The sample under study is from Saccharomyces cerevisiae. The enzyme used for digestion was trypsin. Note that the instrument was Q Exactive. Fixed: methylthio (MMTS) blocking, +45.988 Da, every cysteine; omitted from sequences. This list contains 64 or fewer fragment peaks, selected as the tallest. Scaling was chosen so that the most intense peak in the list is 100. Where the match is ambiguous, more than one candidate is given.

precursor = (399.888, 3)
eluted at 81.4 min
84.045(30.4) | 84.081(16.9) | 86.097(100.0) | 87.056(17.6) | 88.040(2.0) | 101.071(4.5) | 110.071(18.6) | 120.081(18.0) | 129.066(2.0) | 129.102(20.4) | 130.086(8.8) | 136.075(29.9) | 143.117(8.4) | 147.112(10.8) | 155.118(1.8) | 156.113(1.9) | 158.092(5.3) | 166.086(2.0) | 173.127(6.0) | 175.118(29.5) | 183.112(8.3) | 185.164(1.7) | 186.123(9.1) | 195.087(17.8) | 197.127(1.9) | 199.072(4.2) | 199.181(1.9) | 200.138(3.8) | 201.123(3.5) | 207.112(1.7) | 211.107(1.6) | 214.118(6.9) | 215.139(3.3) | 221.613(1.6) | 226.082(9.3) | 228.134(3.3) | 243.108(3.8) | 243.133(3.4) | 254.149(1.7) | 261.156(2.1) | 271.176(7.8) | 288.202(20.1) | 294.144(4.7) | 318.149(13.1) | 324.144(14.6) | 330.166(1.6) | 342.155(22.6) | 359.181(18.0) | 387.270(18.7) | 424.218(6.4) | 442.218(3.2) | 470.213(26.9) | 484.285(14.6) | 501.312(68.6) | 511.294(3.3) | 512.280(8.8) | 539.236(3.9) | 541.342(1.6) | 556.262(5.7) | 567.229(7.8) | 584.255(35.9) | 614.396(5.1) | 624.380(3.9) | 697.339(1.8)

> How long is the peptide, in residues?
It contains 10 residues.

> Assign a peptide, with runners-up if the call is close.
HGFQNINVLR [99%]

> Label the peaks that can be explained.
175.118 y1
288.202 y2
387.270 y3
501.312 y4
614.396 y5
195.087 b2
342.155 b3
470.213 b4
584.255 b5
697.339 b6
158.092 y1-NH3
271.176 y2-NH3
484.285 y4-NH3
324.144 b3-H2O
567.229 b5-NH3
442.218 a4
556.262 a5
186.123 int. NV-CO
200.138 int. NI-CO
214.118 int. NV
228.134 int. NI
243.108 int. QN
84.045 Q-NH3 immonium
86.097 L/I immonium
87.056 N immonium
101.071 Q immonium
110.071 H immonium
120.081 F immonium

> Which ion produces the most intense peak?
Ion: L/I immonium. m/z: 86.097. Corresponds to the immonium ion of leucine or isoleucine.